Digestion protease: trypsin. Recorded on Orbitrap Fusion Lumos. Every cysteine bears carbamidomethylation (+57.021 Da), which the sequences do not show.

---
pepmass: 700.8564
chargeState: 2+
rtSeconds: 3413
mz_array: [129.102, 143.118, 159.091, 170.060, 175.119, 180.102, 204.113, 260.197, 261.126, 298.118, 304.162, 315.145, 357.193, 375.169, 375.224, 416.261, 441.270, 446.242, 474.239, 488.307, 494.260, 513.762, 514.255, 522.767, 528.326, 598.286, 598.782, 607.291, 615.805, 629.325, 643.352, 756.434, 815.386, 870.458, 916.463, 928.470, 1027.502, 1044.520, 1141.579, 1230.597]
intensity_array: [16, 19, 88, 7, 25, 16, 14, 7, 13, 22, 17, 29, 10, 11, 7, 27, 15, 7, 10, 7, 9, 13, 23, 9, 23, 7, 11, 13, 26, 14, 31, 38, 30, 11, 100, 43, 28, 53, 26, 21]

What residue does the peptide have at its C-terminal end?
It is arginine (R).

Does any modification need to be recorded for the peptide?
Modified: yes (formylation on S7).

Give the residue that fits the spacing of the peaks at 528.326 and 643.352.
Taking the difference yields 115.026, in agreement with serine (S) with formylation, residue mass 115.027.

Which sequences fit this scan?
GIWQCLS[Formyl]PQKR - 90%

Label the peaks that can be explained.
mz,ion
916.463,y7
159.091,imm W
1044.520,y8
756.434,y6
643.352,y5
315.145,internal WQ
1027.502,y8-17
615.805,y9^2
175.119,y1
514.255,y8-17^2
528.326,y4
1230.597,y9
143.118,a2
513.762,y8-18^2
607.291,y9-17^2
357.193,b3
522.767,y8^2

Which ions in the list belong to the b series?
b3.

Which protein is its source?
RPE-retinal G protein-coupled receptor (RGR, P47804), residues 275 to 285.

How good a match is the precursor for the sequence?
Calculated m/z: 700.8588; error: -3.4 ppm.

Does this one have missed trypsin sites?
1, C-terminal to K10.